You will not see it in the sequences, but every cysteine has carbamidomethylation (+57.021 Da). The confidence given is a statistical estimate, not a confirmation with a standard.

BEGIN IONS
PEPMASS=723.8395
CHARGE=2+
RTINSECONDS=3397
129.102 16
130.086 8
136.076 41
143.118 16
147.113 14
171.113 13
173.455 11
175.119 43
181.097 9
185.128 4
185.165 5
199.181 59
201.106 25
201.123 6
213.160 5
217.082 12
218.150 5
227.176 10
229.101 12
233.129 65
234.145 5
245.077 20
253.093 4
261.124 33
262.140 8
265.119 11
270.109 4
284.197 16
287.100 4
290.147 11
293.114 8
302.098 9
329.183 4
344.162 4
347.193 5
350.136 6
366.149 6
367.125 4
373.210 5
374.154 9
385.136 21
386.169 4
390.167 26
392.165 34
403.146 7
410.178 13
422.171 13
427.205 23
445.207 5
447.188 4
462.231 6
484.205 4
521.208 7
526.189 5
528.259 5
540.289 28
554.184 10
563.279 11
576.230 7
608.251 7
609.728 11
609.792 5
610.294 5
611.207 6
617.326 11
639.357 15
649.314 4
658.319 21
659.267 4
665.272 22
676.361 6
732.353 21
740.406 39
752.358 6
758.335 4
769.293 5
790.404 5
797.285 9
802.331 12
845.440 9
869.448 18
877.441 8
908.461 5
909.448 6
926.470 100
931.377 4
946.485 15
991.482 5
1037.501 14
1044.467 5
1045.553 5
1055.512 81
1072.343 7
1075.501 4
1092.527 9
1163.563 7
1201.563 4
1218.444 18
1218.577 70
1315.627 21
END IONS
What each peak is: {"175.119": "y1", "290.147": "y2", "427.205": "y3", "540.289": "y4", "639.357": "y5", "740.406": "y6", "869.448": "y7", "926.470": "y8", "1055.512": "y9", "528.259": "y9++", "1218.577": "y10", "609.792": "y10++", "1315.627": "y11", "658.319": "y11++", "229.101": "b2", "392.165": "b3", "521.208": "b4", "410.178": "y3-NH3", "908.461": "y8-H2O", "909.448": "y8-NH3", "1037.501": "y9-H2O", "649.314": "y11-H2O++", "374.154": "b3-H2O", "201.106": "a2", "185.165": "VI-CO internal", "201.123": "TV internal", "213.160": "VI internal", "233.129": "PY-CO internal", "253.093": "HD internal", "261.124": "PY internal", "265.119": "YE-CO internal", "293.114": "YE internal", "350.136": "YEG internal", "390.167": "PYE internal", "447.188": "PYEG internal", "576.230": "PYEGE internal", "136.076": "Imm-Y", "610.294": "y10++ iso1"}
What it could be:
1. MPYEGETVIHDR (prob. 99%)
Mods: none | Elemental formula: C62H95N17O21S | Theoretical neutral mass: 1445.6609 Da | Error: +2.4 ppm | Bonds covered: 11 of 11 | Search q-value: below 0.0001 | Residues the ladder does not order: none
Likely also present: GILATNSNLTNNSK, 2+, precursor 723.88. Ions: y1 147.113, b2 171.113, y2 234.145, b3 284.197, y4 462.231, y5 563.279, y6 676.361, y7 790.404, y8 877.441, y9 991.482, y10 1092.527, y11 1163.563

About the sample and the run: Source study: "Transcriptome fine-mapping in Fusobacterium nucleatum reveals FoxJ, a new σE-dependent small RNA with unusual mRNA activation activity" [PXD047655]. Biological source: Fusobacterium nucleatum subsp. nucleatum ATCC 23726. Sample details: strain: ATCC 23726; material: cells; genome: NZ_CP028109.1. Protease: trypsin. The mass spectrometer used was Orbitrap Fusion, with HCD as the fragmentation method.